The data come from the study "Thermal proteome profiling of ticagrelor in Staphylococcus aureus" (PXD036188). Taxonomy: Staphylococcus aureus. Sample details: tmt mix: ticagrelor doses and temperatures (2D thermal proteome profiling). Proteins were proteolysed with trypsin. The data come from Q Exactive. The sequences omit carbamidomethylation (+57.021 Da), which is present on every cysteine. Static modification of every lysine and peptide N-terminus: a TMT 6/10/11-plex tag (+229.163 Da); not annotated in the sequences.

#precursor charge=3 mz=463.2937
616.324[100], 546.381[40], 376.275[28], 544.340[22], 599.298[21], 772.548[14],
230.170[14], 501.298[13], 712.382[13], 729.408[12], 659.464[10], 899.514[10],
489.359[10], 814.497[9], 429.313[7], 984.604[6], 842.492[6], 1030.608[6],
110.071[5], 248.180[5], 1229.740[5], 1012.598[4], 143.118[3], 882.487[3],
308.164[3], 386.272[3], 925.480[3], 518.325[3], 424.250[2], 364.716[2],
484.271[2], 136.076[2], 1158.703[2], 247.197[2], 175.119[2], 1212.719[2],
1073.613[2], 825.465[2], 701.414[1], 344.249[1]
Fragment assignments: y1+ +K (376.275) | y2+ +L (489.359) | y3+ +G (546.381) | y4+ +L (659.464) | y5+ +L (772.548) | b1+ +R (386.272) | b2+ +D (501.298) | b3+ +D (616.324) | b4+ +L (729.408) | b5+ +L (842.492) | b6+ +G (899.514) | b7+ +L (1012.598) | b2-NH3+ (484.271) | b3-NH3+ (599.298) | b4-NH3+ (712.382) | b5-NH3+ (825.465) | b6-NH3+ (882.487) | a4+ (701.414) | a5+ (814.497) | a7+ (984.604) | cleaved tag (230.170)
Top candidate: RDDLLGLK, 99%
Mods: only the fixed ones
Error: -0.6 ppm
Bond coverage: 7 of 7
Stretches of unproven order: none